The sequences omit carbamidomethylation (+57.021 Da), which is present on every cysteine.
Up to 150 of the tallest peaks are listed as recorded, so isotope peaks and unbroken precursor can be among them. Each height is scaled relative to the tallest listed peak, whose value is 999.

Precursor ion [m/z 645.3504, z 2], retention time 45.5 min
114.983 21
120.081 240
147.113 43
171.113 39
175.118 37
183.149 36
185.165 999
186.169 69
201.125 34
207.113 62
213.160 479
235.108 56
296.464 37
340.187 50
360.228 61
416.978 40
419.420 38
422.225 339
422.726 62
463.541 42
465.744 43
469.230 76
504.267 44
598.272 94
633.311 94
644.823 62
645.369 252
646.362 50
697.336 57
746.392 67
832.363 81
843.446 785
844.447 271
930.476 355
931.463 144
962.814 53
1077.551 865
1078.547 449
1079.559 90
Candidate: VIFSPLEEEVK (99%)
Mods: none
Formula: C60H96N12O19
Monoisotopic mass: 1288.6915 Da
Intensity explained: 86%
Precursor neutral mass: 1288.686 Da
Stretches of unproven order: V1-I2, E8-V10
Ions assigned: immonium F (120.081); y1 (147.113); a2 (185.165); a2+i (186.169); int(FS-CO) (207.113); b2 (213.160); int(FS) (235.108); int(PLE) (340.187); b3 (360.228); y7²⁺ (422.225); y7²⁺+i (422.726); y8²⁺ (465.744); int(PLEE) (469.230); y4 (504.267); int(PLEEE) (598.272); y5 (633.311); int(PLEEEV) (697.336); y6 (746.392); y7 (843.446); y7+i (844.447); y8 (930.476); y9 (1077.551); y9+i (1078.547); y9+2i (1079.559)

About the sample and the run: The biological material was derived from Homo sapiens. Fragmentation was done with HCD.